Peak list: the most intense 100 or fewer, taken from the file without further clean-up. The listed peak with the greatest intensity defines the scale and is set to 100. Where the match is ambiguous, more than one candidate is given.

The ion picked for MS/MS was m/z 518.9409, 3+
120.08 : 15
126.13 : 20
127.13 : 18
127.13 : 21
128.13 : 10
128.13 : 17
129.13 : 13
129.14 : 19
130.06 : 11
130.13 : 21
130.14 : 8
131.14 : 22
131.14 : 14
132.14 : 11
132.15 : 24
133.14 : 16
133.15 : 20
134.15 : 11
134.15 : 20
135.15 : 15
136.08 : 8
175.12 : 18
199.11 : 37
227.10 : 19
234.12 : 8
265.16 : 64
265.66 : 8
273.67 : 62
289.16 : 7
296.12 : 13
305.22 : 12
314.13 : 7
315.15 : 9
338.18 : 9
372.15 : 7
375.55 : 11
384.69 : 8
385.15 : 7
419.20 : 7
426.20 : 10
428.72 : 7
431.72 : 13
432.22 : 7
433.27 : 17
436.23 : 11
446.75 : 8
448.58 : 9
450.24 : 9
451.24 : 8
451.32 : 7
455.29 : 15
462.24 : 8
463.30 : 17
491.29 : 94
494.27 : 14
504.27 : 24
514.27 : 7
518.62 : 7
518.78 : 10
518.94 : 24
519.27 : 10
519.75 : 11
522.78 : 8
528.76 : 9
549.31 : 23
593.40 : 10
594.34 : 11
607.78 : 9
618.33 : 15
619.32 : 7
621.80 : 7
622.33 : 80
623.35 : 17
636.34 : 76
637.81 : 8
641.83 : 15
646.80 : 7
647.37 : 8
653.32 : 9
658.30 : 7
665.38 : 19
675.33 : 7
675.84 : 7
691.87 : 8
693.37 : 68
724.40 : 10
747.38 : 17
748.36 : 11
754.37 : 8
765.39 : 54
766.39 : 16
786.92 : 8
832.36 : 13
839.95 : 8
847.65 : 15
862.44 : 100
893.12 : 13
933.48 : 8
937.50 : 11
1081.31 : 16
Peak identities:
* 175.12 = y1
* 436.23 = y3
* 549.31 = y4
* 636.34 = y5
* 765.39 = y6
* 862.44 = y7
* 431.72 = y7++
* 933.48 = y8
* 491.29 = b1
* 622.33 = b2
* 693.37 = b3
* 419.20 = y3-NH3
* 618.33 = y5-H2O
* 619.32 = y5-NH3
* 747.38 = y6-H2O
* 748.36 = y6-NH3
* 463.30 = a1
* 594.34 = a2
* 518.94 = p+++
* 199.11 = int. PE-CO
* 227.10 = int. PE
* 296.12 = int. PES-H2O
* 314.13 = int. PES
* 120.08 = immonium F
* 305.22 = whole tag
* 126.13 = reporter
* 127.13 = reporter
* 127.13 = reporter
* 128.13 = reporter
* 128.13 = reporter
* 129.13 = reporter
* 129.14 = reporter
* 130.13 = reporter
* 130.14 = reporter
* 131.14 = reporter
* 131.14 = reporter
* 132.14 = reporter
* 132.15 = reporter
* 133.14 = reporter
* 133.15 = reporter
* 134.15 = reporter
* 134.15 = reporter
* 135.15 = reporter
* 432.22 = y7++ isotope
* 519.27 = p+++ isotope
* 766.39 = y6 isotope
Sequences that fit: {"[+304.2071]-WMAPESINFR": 0.99}
Share of listed intensity explained: 63%
Bonds covered: 8 of 9
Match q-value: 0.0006
Protein match: Focal adhesion kinase 1 (PTK2, Q05397)
Location: 588-597
Species: Homo sapiens
Observed mass: 1553.801 Da

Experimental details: The specimen is from Homo sapiens. Sample details: run type: fraction series; material: spinal cord tissue; extract: high-pH reversed-phase peptide fraction; fraction: 05. Enzymatic digestion was performed using trypsin. MS/MS on Orbitrap Astral, fragmentation by HCD.